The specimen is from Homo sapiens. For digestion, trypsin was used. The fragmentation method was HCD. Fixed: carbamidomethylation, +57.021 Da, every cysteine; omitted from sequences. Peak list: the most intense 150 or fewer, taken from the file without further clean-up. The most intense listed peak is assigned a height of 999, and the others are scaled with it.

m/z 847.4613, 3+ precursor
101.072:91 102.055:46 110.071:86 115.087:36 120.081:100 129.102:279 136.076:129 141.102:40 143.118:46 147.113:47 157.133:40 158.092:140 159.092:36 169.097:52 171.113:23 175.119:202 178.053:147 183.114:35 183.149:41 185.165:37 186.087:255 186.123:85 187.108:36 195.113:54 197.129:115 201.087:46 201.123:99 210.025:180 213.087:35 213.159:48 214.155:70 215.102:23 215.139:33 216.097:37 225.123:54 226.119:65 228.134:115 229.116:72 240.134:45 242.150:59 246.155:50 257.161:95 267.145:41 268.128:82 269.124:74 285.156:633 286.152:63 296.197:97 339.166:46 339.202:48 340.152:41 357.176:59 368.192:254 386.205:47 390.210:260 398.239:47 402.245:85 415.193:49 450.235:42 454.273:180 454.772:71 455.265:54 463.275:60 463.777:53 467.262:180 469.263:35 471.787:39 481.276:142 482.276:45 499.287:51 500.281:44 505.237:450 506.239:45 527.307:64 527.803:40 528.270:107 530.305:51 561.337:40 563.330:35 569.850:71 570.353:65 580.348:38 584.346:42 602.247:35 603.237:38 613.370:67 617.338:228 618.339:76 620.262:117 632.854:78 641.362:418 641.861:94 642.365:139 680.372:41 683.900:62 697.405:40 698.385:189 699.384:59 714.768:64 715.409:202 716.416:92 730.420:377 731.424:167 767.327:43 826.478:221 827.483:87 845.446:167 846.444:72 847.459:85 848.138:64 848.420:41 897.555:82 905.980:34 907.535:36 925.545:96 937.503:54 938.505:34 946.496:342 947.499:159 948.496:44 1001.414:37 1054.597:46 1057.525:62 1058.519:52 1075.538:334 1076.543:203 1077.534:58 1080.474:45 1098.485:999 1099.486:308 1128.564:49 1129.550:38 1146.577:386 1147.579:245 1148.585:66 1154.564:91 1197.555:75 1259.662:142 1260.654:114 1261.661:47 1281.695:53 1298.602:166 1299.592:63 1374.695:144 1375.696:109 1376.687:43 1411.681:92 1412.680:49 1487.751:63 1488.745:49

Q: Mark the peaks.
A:
| m/z | ion |
|---|---|
| 101.072 | immonium Q |
| 102.055 | a1 |
| 158.092 | y1-NH3 |
| 175.119 | y1 |
| 228.134 | internal-GVA |
| 246.155 | y2 |
| 269.124 | b2-NH3 |
| 285.156 | internal-QGV |
| 286.152 | b2 |
| 357.176 | internal-QLD |
| 386.205 | internal-LSQG |
| 402.245 | y4 |
| 415.193 | b3 |
| 454.273 | b8-H2O++ |
| 454.772 | b8-H2O++ isotope |
| 463.275 | b8++ |
| 463.777 | b8++ isotope |
| 500.281 | a4 |
| 527.307 | b9++ |
| 528.270 | b4 |
| 530.305 | y5 |
| 613.370 | a5 |
| 617.338 | y6 |
| 618.339 | y6 isotope |
| 632.854 | b11-NH3++ |
| 641.362 | b5 |
| 642.365 | b5 isotope |
| 680.372 | b6-H2O |
| 698.385 | b6 |
| 699.384 | b6 isotope |
| 730.420 | y7 |
| 731.424 | y7 isotope |
| 826.478 | b7 |
| 827.483 | b7 isotope |
| 845.446 | y8 |
| 846.444 | y8 isotope |
| 847.459 | precursor+++ |
| 897.555 | a8 |
| 905.980 | b16++ |
| 907.535 | b8-H2O |
| 925.545 | b8 |
| 946.496 | y9 |
| 947.499 | y9 isotope |
| 948.496 | y9 2nd isotope |
| 1054.597 | y20-H2O++ |
| 1057.525 | y10-H2O |
| 1058.519 | y10-H2O isotope |
| 1075.538 | y10 |
| 1076.543 | y10 isotope |
| 1128.564 | y11-H2O |
| 1129.550 | y11-NH3 |
| 1146.577 | y11 |
| 1147.579 | y11 isotope |
| 1148.585 | y11 2nd isotope |
| 1259.662 | y12 |
| 1260.654 | y12 isotope |
| 1261.661 | y12 2nd isotope |
| 1374.695 | y13 |
| 1375.696 | y13 isotope |
| 1376.687 | y13 2nd isotope |

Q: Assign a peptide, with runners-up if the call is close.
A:
1. ERELLGKVQLDLAETDLSQGVAR [99%]

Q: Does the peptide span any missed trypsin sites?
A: Missed cleavages: 2; C-terminal to R2 and K7.

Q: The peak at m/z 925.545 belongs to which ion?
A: m/z 925.545 is identified as b8, representing the first 8 residues (ERELLGKV), charge 1+.